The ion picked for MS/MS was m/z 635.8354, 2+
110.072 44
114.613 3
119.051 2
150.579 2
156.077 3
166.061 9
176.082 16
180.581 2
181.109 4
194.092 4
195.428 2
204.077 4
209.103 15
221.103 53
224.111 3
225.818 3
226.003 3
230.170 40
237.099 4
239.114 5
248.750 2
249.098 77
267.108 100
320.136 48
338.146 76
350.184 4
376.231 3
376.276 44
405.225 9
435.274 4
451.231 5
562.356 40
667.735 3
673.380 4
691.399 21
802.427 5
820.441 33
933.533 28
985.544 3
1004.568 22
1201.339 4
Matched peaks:
376.276 y1 +K[+229.1629]
562.356 y2 +W
691.399 y3 +E
820.441 y4 +E
933.533 y5 +I
1004.568 y6 +A
267.108 b2 +EH
338.146 b3 +A
451.231 b4 +I
802.427 y4-H2O
249.098 b2-H2O
320.136 b3-H2O
239.114 a2
181.109 internal-HA-CO
209.103 internal-HA
110.072 imm. H
230.170 tag ion
Sequence: EHAIEEWK[+229.1629] (confidence 99%)
Modifications: a TMT 6/10/11-plex tag on K8 | Elemental formula: C55[13C]4H88N13[15N]O17 | Theoretical neutral mass: 1269.6556 Da | Mass error: +0.5 ppm | Matched intensity: 80% | From protein: Mitogen-activated protein kinase 9 (MAPK9, P45984) | Residues: 346-353 | Protein's organism: Homo sapiens | Measured neutral mass: 1269.656 Da

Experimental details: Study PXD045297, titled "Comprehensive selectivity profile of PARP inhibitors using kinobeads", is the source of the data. The sample was prepared from Homo sapiens. Recorded for this sample: material: lysate mix of HEK293, K-562, HepG2 cells and placenta; method: kinobeads pull-down, TMT labelled. The peptides come from proteins digested with trypsin.